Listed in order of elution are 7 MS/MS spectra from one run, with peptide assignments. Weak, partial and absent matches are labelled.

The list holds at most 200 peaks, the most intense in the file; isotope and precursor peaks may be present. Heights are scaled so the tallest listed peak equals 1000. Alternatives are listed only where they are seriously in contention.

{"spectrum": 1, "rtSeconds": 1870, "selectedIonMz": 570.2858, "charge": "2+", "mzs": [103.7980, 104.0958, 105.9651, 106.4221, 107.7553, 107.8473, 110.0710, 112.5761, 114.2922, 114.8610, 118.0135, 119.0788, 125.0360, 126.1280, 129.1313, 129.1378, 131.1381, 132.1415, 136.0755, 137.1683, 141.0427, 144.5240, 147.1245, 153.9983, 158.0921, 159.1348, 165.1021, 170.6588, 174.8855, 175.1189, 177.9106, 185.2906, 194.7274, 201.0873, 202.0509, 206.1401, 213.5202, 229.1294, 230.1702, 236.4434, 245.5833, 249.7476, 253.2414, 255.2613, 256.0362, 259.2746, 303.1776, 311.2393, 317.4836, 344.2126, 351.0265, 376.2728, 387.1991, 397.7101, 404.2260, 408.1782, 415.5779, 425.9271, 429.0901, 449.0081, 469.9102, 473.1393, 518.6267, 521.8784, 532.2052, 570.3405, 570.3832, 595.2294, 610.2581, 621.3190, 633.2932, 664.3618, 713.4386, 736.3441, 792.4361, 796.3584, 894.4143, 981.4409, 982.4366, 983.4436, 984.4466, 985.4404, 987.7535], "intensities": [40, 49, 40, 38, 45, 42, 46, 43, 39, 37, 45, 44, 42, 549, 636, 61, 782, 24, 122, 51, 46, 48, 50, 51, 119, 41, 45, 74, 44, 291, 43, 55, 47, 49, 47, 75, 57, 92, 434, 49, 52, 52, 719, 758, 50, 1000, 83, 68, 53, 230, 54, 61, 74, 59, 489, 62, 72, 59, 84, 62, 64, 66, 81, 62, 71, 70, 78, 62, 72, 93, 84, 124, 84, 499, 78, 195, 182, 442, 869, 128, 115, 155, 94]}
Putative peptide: (+229.16)-NYGGDTGAR
Match confidence: 0.95
Matched peaks: reporter ion 126.1280, reporter ion 129.1313, reporter ion 129.1378, reporter ion 131.1381, reporter ion isotope 132.1415, immonium Y 136.0755, y1-NH3 158.0921, y1 175.1189, y2-NH3 229.1294, tag ion 230.1702, y3 303.1776, b1 344.2126, y4-NH3 387.1991, y4 404.2260, b4 621.3190, y7 633.2932, b5 736.3441, y8 796.3584, b7 894.4143

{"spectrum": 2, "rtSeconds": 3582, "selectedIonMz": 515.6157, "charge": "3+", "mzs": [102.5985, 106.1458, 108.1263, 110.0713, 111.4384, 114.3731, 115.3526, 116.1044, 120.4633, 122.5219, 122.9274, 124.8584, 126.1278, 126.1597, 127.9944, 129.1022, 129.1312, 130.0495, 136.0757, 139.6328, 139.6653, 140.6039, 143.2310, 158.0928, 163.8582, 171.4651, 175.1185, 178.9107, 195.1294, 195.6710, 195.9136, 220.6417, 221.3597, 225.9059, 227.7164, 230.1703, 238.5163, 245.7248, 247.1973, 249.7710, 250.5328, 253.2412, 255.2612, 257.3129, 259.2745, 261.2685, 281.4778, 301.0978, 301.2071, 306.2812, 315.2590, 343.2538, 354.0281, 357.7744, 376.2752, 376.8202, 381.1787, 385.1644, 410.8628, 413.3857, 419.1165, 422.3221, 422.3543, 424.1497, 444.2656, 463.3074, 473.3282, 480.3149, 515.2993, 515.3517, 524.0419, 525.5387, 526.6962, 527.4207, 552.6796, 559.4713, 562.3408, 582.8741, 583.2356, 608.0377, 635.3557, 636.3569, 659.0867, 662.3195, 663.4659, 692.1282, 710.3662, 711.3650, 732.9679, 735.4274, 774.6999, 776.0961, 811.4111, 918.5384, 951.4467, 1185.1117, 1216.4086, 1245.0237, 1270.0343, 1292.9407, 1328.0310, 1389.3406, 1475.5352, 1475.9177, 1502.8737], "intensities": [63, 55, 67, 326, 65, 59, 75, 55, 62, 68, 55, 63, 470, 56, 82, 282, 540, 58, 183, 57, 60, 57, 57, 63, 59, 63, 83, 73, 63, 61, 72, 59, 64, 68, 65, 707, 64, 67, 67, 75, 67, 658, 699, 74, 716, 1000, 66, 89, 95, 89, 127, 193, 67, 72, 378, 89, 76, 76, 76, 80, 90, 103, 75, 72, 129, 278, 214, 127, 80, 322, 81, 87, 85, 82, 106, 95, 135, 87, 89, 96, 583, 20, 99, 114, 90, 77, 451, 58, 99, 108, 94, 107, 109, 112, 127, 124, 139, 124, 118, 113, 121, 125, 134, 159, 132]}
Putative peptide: (+229.16)-LHDDTVGDSK(+229.16)
Match confidence: 0.90
Matched peaks: immonium H 110.0713, reporter ion 126.1278, reporter ion 129.1312, tag ion 230.1703, a1 315.2590, b1 343.2538, y1 376.2752, y2 463.3074, b2 480.3149, y4 635.3557, y4 isotope 636.3569, b4 710.3662, b4 isotope 711.3650, b5 811.4111

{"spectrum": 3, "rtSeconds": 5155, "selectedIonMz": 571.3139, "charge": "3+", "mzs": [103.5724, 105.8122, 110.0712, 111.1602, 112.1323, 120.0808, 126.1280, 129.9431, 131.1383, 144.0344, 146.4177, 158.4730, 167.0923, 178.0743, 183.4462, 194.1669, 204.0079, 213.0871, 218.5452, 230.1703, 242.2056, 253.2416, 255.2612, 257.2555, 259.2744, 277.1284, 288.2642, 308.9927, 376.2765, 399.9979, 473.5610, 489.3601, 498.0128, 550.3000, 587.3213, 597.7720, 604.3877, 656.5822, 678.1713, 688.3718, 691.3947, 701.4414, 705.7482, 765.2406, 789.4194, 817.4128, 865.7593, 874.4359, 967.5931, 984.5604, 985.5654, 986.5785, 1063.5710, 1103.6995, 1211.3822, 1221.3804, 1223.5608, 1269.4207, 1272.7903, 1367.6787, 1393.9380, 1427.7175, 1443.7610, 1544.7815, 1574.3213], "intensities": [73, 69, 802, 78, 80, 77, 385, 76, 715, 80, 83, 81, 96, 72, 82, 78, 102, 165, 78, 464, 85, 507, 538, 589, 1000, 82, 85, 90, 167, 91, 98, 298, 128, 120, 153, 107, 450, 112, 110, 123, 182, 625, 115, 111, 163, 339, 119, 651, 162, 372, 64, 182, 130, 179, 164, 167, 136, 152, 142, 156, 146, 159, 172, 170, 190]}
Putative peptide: (+229.16)-LEDTEGHPDLK(+229.16)
Match confidence: 0.99
Matched peaks: immonium H 110.0712, reporter ion 126.1280, reporter ion 131.1383, tag ion 230.1703, y1 376.2765, y2 489.3601, b3 587.3213, y3 604.3877, b4 688.3718, y4 701.4414, a5 789.4194, b5 817.4128, b6 874.4359

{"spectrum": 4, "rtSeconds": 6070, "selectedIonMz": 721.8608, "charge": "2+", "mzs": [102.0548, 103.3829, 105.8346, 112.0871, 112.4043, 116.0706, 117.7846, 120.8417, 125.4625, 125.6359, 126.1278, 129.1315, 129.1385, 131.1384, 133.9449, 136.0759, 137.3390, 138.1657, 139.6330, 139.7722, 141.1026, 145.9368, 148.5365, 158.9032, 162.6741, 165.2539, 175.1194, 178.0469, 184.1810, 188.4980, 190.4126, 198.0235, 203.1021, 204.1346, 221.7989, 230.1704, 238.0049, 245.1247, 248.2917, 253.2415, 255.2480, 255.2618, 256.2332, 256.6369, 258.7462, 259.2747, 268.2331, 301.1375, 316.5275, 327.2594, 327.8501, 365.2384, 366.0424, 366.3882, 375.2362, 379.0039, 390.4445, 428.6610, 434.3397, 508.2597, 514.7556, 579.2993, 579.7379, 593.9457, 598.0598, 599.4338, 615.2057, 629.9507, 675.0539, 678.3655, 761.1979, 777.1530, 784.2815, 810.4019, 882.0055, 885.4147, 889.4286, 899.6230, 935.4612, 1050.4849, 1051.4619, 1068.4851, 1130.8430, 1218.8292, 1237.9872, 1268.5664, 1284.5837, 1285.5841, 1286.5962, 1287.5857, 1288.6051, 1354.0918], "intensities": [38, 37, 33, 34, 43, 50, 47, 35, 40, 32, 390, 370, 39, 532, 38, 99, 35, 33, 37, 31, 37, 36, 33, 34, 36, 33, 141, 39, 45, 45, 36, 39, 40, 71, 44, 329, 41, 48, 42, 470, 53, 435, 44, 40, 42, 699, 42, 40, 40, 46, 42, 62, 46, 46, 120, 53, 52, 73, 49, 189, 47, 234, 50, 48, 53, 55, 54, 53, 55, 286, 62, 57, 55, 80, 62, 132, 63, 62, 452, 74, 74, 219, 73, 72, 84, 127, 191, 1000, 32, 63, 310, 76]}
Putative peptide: (+229.16)-YDAVC(+57.02)TELSR
Match confidence: 0.80
Matched peaks: immonium E 102.0548, immonium R-NH3 112.0871, reporter ion 126.1278, reporter ion 129.1315, reporter ion 129.1385, reporter ion 131.1384, immonium Y 136.0759, y1 175.1194, tag ion 230.1704, y2-NH3 245.1247, a1 365.2384, y3 375.2362, b2 508.2597, b3 579.2993, b4 678.3655, y8 935.4612, y9 1050.4849, b7 1068.4851

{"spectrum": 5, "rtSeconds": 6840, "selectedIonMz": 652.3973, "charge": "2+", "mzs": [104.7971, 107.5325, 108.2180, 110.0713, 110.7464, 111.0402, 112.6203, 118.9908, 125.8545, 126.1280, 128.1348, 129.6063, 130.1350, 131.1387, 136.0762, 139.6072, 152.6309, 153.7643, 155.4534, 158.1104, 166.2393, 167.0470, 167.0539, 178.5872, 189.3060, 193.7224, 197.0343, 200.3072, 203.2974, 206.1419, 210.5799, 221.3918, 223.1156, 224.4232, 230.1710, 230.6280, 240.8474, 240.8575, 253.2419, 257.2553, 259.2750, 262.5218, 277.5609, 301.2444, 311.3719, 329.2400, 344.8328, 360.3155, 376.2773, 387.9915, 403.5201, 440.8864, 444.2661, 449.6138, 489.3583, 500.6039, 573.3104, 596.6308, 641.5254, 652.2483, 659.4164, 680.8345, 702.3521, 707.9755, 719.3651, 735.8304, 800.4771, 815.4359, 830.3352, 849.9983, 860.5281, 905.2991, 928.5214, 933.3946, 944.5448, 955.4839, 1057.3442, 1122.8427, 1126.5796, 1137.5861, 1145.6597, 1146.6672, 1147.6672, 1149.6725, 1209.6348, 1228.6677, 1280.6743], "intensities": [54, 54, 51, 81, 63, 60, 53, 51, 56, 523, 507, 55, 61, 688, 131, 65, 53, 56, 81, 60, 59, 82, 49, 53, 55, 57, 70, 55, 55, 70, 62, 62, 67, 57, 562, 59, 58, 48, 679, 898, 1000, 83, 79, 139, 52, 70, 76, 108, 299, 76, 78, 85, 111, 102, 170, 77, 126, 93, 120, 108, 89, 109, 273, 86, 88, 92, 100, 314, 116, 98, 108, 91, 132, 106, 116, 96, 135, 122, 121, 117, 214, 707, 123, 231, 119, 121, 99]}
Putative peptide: (+229.16)-VDEELIK(+229.16)
Match confidence: 0.50
Close rivals: (+229.16)-VDEEILK(+229.16) [0.15]
Matched peaks, taking the likeliest candidate: reporter ion 126.1280, reporter ion 128.1348, reporter ion 130.1350, reporter ion 131.1387, tag ion 230.1710, a1 301.2444, b1 329.2400, y1 376.2773, b2 444.2661, y2 489.3583, b3 573.3104, b4 702.3521, b5 815.4359, y5 860.5281, b6 928.5214

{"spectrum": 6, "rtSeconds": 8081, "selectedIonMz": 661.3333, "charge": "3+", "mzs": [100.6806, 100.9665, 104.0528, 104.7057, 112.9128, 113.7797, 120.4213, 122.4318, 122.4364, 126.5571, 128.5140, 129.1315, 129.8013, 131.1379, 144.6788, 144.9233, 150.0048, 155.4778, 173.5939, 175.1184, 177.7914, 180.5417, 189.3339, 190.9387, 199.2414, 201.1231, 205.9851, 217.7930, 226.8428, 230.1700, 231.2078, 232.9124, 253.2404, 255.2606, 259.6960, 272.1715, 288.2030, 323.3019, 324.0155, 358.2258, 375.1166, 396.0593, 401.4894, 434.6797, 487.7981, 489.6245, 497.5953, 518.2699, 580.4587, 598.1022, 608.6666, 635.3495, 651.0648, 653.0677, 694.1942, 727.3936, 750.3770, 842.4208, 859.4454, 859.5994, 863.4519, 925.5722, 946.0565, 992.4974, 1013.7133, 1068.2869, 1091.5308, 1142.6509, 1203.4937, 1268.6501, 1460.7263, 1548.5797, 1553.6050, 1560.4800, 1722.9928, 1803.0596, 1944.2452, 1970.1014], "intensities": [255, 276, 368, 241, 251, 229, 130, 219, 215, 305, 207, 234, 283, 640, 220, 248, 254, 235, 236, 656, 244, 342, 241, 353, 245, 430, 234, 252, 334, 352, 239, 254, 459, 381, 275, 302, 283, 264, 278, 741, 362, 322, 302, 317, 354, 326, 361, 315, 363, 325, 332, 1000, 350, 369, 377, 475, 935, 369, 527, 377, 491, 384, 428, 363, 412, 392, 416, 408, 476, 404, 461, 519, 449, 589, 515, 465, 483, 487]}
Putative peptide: (+229.16)-RVSGDDMEIDAFELR
Match confidence: 0.95
Matched peaks: immonium M 104.0528, reporter ion 129.1315, reporter ion 131.1379, y1 175.1184, tag ion 230.1700, y2 288.2030, int(SGDD) 375.1166, y5 635.3495, b5-NH3 727.3936, y6 750.3770, b6-NH3 842.4208, b6 859.4454, y7 863.4519, y8 992.4974

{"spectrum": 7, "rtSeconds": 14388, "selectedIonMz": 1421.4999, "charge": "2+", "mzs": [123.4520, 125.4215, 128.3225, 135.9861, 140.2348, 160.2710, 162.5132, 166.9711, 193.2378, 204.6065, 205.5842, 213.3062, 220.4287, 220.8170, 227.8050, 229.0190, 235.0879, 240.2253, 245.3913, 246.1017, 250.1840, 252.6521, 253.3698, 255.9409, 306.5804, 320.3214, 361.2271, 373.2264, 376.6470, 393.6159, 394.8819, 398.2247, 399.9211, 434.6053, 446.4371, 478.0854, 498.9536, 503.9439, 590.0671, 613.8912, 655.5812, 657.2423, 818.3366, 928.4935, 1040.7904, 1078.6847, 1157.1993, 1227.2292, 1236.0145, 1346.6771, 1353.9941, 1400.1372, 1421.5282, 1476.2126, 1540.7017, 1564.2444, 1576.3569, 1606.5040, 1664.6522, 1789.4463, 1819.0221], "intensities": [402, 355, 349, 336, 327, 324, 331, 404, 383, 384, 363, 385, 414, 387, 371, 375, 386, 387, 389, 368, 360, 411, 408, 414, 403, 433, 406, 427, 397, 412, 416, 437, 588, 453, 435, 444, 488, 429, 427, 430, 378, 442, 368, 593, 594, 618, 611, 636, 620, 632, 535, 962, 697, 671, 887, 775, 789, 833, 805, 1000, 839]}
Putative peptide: unidentified

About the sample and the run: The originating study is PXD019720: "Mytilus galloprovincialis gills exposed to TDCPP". Sample organism: Mytilus galloprovincialis. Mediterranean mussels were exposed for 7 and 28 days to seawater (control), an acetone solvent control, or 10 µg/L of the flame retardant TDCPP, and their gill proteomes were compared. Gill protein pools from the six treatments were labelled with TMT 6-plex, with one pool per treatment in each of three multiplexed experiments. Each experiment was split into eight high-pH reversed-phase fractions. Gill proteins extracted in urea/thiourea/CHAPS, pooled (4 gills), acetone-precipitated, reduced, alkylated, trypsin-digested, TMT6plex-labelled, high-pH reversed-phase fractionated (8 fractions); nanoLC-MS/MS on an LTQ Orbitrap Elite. Sample details: run type: fraction series; material: gills; mixed conditions: control, solvent control (acetone) and TDCPP 10 µg/L at 7 and 28 days; extract: high pH reversed-phase peptide fraction; fraction: fraction 2. Enzyme used for proteolysis: trypsin. Data were collected on LTQ Orbitrap Elite.